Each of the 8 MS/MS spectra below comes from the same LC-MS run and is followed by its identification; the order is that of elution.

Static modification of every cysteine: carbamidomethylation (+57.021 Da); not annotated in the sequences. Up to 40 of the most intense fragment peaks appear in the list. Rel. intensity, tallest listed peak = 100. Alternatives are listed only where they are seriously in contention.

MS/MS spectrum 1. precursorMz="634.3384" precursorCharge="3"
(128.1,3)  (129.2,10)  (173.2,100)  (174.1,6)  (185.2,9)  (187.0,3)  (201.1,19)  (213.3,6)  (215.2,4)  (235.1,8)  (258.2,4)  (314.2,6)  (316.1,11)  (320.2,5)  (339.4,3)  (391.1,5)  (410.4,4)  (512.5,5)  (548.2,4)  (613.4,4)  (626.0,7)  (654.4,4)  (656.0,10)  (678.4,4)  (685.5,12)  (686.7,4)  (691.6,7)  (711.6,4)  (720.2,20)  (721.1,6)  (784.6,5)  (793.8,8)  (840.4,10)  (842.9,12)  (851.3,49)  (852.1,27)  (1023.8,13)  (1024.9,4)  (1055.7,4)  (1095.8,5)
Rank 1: TVDFGATDAPLKPAQLEK
Certainty: probable
Chemical formula: C85H137N21O28
Intensity explained: 65%
Cleavages seen: 7 of 17
Peak assignments:
(128.1,3) [unknown]  (129.2,10) [y1-H2O]  (173.2,100) [a2]  (174.1,6) [unknown]  (185.2,9) [unknown]  (187.0,3) [unknown]  (201.1,19) [b2]  (213.3,6) [unknown]  (215.2,4) [unknown]  (235.1,8) [unknown]  (258.2,4) [y2-H2O]  (314.2,6) [unknown]  (316.1,11) [b3]  (320.2,5) [unknown]  (339.4,3) [unknown]  (391.1,5) [unknown]  (410.4,4) [unknown]  (512.5,5) [y9^2]  (548.2,4) [unknown]  (613.4,4) [unknown]  (626.0,7) [unknown]  (654.4,4) [unknown]  (656.0,10) [y12^2]  (678.4,4) [unknown]  (685.5,12) [y6]  (686.7,4) [unknown]  (691.6,7) [y13^2]  (711.6,4) [unknown]  (720.2,20) [y14^2]  (721.1,6) [unknown]  (784.6,5) [y15-H2O^2]  (793.8,8) [y15^2]  (840.4,10) [unknown]  (842.9,12) [unknown]  (851.3,49) [y16^2]  (852.1,27) [unknown]  (1023.8,13) [y9]  (1024.9,4) [y9+i]  (1055.7,4) [unknown]  (1095.8,5) [unknown]

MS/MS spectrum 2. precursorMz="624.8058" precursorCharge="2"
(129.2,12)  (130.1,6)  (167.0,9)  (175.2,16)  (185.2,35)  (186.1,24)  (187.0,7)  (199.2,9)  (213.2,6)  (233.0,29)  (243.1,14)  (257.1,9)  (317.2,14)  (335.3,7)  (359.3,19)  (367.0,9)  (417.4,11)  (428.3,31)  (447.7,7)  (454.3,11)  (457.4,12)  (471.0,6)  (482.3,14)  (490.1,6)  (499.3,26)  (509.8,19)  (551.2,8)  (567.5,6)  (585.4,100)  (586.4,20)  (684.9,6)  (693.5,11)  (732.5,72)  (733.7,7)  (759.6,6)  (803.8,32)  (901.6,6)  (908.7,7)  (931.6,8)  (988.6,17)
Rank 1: EMGQAFPELAR
Certainty: confident
Chemical formula: C54H85N15O17S
Intensity explained: 58%
Cleavages seen: 7 of 10
Protein: Alanine--tRNA ligase (alaS, A9W5Y4)
Species: Methylorubrum extorquens
Peak assignments:
(129.2,12) [unknown]  (130.1,6) [unknown]  (167.0,9) [unknown]  (175.2,16) [y1]  (185.2,35) [unknown]  (186.1,24) [unknown]  (187.0,7) [unknown]  (199.2,9) [unknown]  (213.2,6) [unknown]  (233.0,29) [unknown]  (243.1,14) [b2-H2O]  (257.1,9) [unknown]  (317.2,14) [unknown]  (335.3,7) [unknown]  (359.3,19) [y3]  (367.0,9) [y6^2]  (417.4,11) [unknown]  (428.3,31) [b4-H2O]  (447.7,7) [unknown]  (454.3,11) [unknown]  (457.4,12) [y8-H2O^2]  (471.0,6) [unknown]  (482.3,14) [unknown]  (490.1,6) [unknown]  (499.3,26) [b5-H2O]  (509.8,19) [unknown]  (551.2,8) [unknown]  (567.5,6) [y5-H2O]  (585.4,100) [y5]  (586.4,20) [y5+i]  (684.9,6) [unknown]  (693.5,11) [unknown]  (732.5,72) [y6]  (733.7,7) [y6+i]  (759.6,6) [unknown]  (803.8,32) [y7]  (901.6,6) [unknown]  (908.7,7) [unknown]  (931.6,8) [y8]  (988.6,17) [y9]

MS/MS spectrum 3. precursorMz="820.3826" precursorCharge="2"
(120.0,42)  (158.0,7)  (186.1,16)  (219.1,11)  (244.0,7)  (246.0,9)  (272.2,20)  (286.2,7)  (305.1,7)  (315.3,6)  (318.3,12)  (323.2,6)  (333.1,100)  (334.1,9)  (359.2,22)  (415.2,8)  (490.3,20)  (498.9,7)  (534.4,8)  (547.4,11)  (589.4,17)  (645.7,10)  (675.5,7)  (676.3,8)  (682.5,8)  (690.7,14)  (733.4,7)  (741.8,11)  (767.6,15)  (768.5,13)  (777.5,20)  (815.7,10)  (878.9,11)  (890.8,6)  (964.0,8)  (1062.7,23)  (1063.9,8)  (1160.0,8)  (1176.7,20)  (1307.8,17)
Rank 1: NAFMNGDLSTVMSPR
Certainty: confident
Chemical formula: C68H110N20O23S2
Intensity explained: 62%
Cleavages seen: 10 of 14
Protein: Cobaltochelatase subunit CobS (cobS, A0A1S1NV46)
Species: Methylorubrum extorquens
Peak assignments:
(120.0,42) [imm. F]  (158.0,7) [unknown]  (186.1,16) [b2]  (219.1,11) [unknown]  (244.0,7) [unknown]  (246.0,9) [unknown]  (272.2,20) [y2]  (286.2,7) [unknown]  (305.1,7) [a3]  (315.3,6) [b3-H2O]  (318.3,12) [unknown]  (323.2,6) [unknown]  (333.1,100) [b3]  (334.1,9) [unknown]  (359.2,22) [y3]  (415.2,8) [unknown]  (490.3,20) [y4]  (498.9,7) [unknown]  (534.4,8) [unknown]  (547.4,11) [unknown]  (589.4,17) [y5]  (645.7,10) [unknown]  (675.5,7) [unknown]  (676.3,8) [unknown]  (682.5,8) [unknown]  (690.7,14) [y6]  (733.4,7) [b7-NH3]  (741.8,11) [unknown]  (767.6,15) [unknown]  (768.5,13) [unknown]  (777.5,20) [y7]  (815.7,10) [unknown]  (878.9,11) [unknown]  (890.8,6) [unknown]  (964.0,8) [unknown]  (1062.7,23) [y10]  (1063.9,8) [y10+i]  (1160.0,8) [unknown]  (1176.7,20) [y11]  (1307.8,17) [y12]

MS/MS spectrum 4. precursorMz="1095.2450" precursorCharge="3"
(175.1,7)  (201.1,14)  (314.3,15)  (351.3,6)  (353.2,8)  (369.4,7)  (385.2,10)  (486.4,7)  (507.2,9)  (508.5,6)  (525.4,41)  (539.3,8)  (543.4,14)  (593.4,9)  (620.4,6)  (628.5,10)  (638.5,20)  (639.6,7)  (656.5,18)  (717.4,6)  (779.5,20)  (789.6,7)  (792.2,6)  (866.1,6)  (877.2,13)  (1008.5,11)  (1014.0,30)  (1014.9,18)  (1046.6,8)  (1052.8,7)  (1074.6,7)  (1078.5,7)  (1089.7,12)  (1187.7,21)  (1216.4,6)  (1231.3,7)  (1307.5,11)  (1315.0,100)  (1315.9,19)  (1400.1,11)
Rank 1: TVIATGLPASPGAAVGEIVFNSEEAEAAKKAER
Certainty: probable
Chemical formula: C143H235N39O49
Intensity explained: 53%
Cleavages seen: 10 of 32
Peak assignments:
(175.1,7) [y1]  (201.1,14) [b2]  (314.3,15) [b3]  (351.3,6) [unknown]  (353.2,8) [unknown]  (369.4,7) [unknown]  (385.2,10) [b4]  (486.4,7) [unknown]  (507.2,9) [unknown]  (508.5,6) [unknown]  (525.4,41) [b6-H2O]  (539.3,8) [unknown]  (543.4,14) [b6]  (593.4,9) [unknown]  (620.4,6) [unknown]  (628.5,10) [unknown]  (638.5,20) [b7-H2O]  (639.6,7) [b7-H2O+i]  (656.5,18) [b7]  (717.4,6) [unknown]  (779.5,20) [unknown]  (789.6,7) [unknown]  (792.2,6) [y23^3]  (866.1,6) [unknown]  (877.2,13) [y26^3]  (1008.5,11) [b11]  (1014.0,30) [unknown]  (1014.9,18) [unknown]  (1046.6,8) [unknown]  (1052.8,7) [unknown]  (1074.6,7) [y20^2]  (1078.5,7) [unknown]  (1089.7,12) [unknown]  (1187.7,21) [unknown]  (1216.4,6) [unknown]  (1231.3,7) [unknown]  (1307.5,11) [unknown]  (1315.0,100) [y26^2]  (1315.9,19) [unknown]  (1400.1,11) [y28^2]

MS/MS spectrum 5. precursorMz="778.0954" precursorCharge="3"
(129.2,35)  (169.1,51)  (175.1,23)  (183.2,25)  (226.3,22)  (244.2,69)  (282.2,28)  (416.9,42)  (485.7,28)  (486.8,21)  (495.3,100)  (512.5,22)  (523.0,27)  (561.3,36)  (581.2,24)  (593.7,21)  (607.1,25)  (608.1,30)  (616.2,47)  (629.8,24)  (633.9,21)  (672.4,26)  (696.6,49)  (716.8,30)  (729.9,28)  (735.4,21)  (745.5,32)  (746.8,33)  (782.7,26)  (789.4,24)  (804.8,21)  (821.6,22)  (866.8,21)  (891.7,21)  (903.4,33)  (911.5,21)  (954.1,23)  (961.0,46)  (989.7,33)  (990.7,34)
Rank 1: SVKHDVSVPIPAIPAFLEAADR
Certainty: probable
Chemical formula: C106H170N28O31
Intensity explained: 30%
Cleavages seen: 4 of 21
Protein: FAD-binding oxidoreductase (KEC54_00880, A0AAX3WFI2)
Species: Methylorubrum extorquens
Peak assignments:
(129.2,35) [unknown]  (169.1,51) [b2-H2O]  (175.1,23) [y1]  (183.2,25) [unknown]  (226.3,22) [unknown]  (244.2,69) [unknown]  (282.2,28) [unknown]  (416.9,42) [unknown]  (485.7,28) [unknown]  (486.8,21) [unknown]  (495.3,100) [y9^2]  (512.5,22) [unknown]  (523.0,27) [unknown]  (561.3,36) [y5]  (581.2,24) [unknown]  (593.7,21) [unknown]  (607.1,25) [b12-H2O^2]  (608.1,30) [unknown]  (616.2,47) [b12^2]  (629.8,24) [unknown]  (633.9,21) [unknown]  (672.4,26) [b13^2]  (696.6,49) [unknown]  (716.8,30) [unknown]  (729.9,28) [unknown]  (735.4,21) [b7-H2O]  (745.5,32) [unknown]  (746.8,33) [unknown]  (782.7,26) [unknown]  (789.4,24) [unknown]  (804.8,21) [unknown]  (821.6,22) [y7 or b16-NH3^2]  (866.8,21) [unknown]  (891.7,21) [unknown]  (903.4,33) [unknown]  (911.5,21) [unknown]  (954.1,23) [unknown]  (961.0,46) [unknown]  (989.7,33) [y9]  (990.7,34) [unknown]

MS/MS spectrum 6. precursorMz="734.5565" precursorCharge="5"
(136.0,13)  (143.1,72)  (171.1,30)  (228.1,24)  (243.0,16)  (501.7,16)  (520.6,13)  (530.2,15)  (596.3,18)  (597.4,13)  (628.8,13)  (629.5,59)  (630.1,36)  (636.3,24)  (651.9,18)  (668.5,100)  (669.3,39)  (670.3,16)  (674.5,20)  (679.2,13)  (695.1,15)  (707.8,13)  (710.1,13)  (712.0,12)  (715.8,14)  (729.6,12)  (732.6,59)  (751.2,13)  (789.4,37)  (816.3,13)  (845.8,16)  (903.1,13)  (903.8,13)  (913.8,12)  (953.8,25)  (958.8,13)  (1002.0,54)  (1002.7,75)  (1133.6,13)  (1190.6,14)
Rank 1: GLGGAYERVEGTVDMMPTDLIYHTYLGEDGRPR
Certainty: probable
Chemical formula: C159H246N44O52S2
Intensity explained: 45%
Cleavages seen: 8 of 32
Peak assignments:
(136.0,13) [imm. Y]  (143.1,72) [a2]  (171.1,30) [b2]  (228.1,24) [b3]  (243.0,16) [y4^2]  (501.7,16) [unknown]  (520.6,13) [unknown]  (530.2,15) [unknown]  (596.3,18) [b12^2]  (597.4,13) [unknown]  (628.8,13) [unknown]  (629.5,59) [unknown]  (630.1,36) [unknown]  (636.3,24) [y16^3 or b13-H2O^2]  (651.9,18) [unknown]  (668.5,100) [y17^3]  (669.3,39) [unknown]  (670.3,16) [unknown]  (674.5,20) [unknown]  (679.2,13) [unknown]  (695.1,15) [unknown]  (707.8,13) [unknown]  (710.1,13) [unknown]  (712.0,12) [unknown]  (715.8,14) [unknown]  (729.6,12) [y6]  (732.6,59) [y12^2]  (751.2,13) [unknown]  (789.4,37) [unknown]  (816.3,13) [unknown]  (845.8,16) [unknown]  (903.1,13) [unknown]  (903.8,13) [unknown]  (913.8,12) [unknown]  (953.8,25) [y16^2]  (958.8,13) [unknown]  (1002.0,54) [y17^2]  (1002.7,75) [unknown]  (1133.6,13) [unknown]  (1190.6,14) [b12 or y20^2]

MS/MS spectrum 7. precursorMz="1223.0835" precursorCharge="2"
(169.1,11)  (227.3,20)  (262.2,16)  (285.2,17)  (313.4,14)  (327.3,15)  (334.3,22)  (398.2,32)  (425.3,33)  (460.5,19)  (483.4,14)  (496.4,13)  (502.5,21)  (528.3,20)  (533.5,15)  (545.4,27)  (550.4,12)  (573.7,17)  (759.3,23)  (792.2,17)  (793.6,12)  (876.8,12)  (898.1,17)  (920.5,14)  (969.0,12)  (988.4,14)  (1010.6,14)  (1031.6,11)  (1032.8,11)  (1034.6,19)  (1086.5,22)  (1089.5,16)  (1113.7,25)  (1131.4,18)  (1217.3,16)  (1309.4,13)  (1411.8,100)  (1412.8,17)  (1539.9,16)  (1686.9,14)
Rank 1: LLAGAFGEFQPLDSGTSEEAYSR
Certainty: confident
Chemical formula: C108H161N27O38
Intensity explained: 55%
Cleavages seen: 10 of 22
Peak assignments:
(169.1,11) [unknown]  (227.3,20) [b2]  (262.2,16) [y2]  (285.2,17) [unknown]  (313.4,14) [unknown]  (327.3,15) [a4]  (334.3,22) [unknown]  (398.2,32) [a5]  (425.3,33) [y3]  (460.5,19) [unknown]  (483.4,14) [unknown]  (496.4,13) [y4]  (502.5,21) [unknown]  (528.3,20) [unknown]  (533.5,15) [unknown]  (545.4,27) [a6]  (550.4,12) [unknown]  (573.7,17) [unknown]  (759.3,23) [b8]  (792.2,17) [unknown]  (793.6,12) [unknown]  (876.8,12) [unknown]  (898.1,17) [unknown]  (920.5,14) [unknown]  (969.0,12) [unknown]  (988.4,14) [unknown]  (1010.6,14) [y18^2]  (1031.6,11) [unknown]  (1032.8,11) [unknown]  (1034.6,19) [b10]  (1086.5,22) [y10]  (1089.5,16) [unknown]  (1113.7,25) [b11-H2O]  (1131.4,18) [b11]  (1217.3,16) [unknown]  (1309.4,13) [unknown]  (1411.8,100) [y13]  (1412.8,17) [y13+i]  (1539.9,16) [y14]  (1686.9,14) [y15]

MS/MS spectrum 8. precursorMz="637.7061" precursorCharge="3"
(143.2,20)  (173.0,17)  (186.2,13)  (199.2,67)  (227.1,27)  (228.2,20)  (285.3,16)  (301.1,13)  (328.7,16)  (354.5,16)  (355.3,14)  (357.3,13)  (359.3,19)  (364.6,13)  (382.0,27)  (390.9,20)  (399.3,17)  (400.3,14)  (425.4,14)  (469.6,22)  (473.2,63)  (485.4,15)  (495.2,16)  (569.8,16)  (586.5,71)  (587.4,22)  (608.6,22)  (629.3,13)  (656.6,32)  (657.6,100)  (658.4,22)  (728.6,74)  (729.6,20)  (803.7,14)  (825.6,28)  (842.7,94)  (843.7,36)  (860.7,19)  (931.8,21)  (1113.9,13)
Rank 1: ILTAAGVTAASLNAAINALR
Certainty: confident
Chemical formula: C83H147N25O26
Intensity explained: 64%
Cleavages seen: 9 of 19
Protein: Chaperone protein ClpB (clpB, B7L2I0)
Species: Methylorubrum extorquens
Peak assignments:
(143.2,20) [unknown]  (173.0,17) [unknown]  (186.2,13) [unknown]  (199.2,67) [a2]  (227.1,27) [b2]  (228.2,20) [unknown]  (285.3,16) [unknown]  (301.1,13) [unknown]  (328.7,16) [unknown]  (354.5,16) [unknown]  (355.3,14) [unknown]  (357.3,13) [unknown]  (359.3,19) [y3]  (364.6,13) [unknown]  (382.0,27) [unknown]  (390.9,20) [unknown]  (399.3,17) [b4]  (400.3,14) [unknown]  (425.4,14) [unknown]  (469.6,22) [unknown]  (473.2,63) [y4]  (485.4,15) [unknown]  (495.2,16) [unknown]  (569.8,16) [unknown]  (586.5,71) [y5]  (587.4,22) [y5+i]  (608.6,22) [b7-H2O]  (629.3,13) [unknown]  (656.6,32) [unknown]  (657.6,100) [y6]  (658.4,22) [y6+i]  (728.6,74) [y7]  (729.6,20) [y7+i]  (803.7,14) [b18-H2O^2]  (825.6,28) [y8-NH3]  (842.7,94) [y8]  (843.7,36) [y8+i]  (860.7,19) [unknown]  (931.8,21) [unknown]  (1113.9,13) [y11]

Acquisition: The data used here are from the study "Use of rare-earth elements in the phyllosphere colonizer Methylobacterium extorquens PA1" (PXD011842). The specimen is from Methylorubrum extorquens PA1. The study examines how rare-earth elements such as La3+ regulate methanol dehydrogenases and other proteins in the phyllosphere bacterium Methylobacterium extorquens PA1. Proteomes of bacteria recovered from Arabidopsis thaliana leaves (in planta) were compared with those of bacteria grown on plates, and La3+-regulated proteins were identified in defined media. Sample details: strain: PA1; material: bacterial cells. Protease for the digest: trypsin. The instrument in this experiment was Orbitrap Fusion; ions were fragmented by HCD. Fragments were measured at unit resolution, so match them within 0.5 m/z.